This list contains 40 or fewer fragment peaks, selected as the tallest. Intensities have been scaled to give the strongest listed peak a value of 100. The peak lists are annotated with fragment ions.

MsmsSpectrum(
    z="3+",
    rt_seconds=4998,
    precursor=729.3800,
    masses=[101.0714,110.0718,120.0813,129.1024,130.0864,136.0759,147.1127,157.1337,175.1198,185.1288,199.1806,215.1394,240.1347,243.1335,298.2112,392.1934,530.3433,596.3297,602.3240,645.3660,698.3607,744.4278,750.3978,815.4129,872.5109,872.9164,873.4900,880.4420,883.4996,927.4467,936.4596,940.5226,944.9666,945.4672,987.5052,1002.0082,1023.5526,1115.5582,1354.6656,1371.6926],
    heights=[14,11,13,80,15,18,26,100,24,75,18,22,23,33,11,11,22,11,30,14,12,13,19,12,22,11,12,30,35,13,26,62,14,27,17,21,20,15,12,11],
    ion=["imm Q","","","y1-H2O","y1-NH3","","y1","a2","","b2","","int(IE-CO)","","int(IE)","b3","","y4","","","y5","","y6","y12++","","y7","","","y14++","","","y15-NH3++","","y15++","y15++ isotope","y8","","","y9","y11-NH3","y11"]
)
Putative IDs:
#1 ALIEMEKQQQDQVDRNIK [high, 99%]
Elemental formula: C91H156N28O32S
Bond coverage: 12 of 17
From protein: Non-POU domain-containing octamer-binding protein (NONO, Q15233)
Location: 273-290
Protein's organism: Homo sapiens

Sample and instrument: Origin (species): Homo sapiens. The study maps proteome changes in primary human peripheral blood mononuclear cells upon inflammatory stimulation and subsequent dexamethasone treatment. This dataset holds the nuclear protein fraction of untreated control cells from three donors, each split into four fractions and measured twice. Sample details: material: peripheral blood mononuclear cells; treatment: untreated control; extract: nuclear proteins; method: Q Exactive LC-MS/MS. Digestion protease: trypsin. Dissociation method: HCD.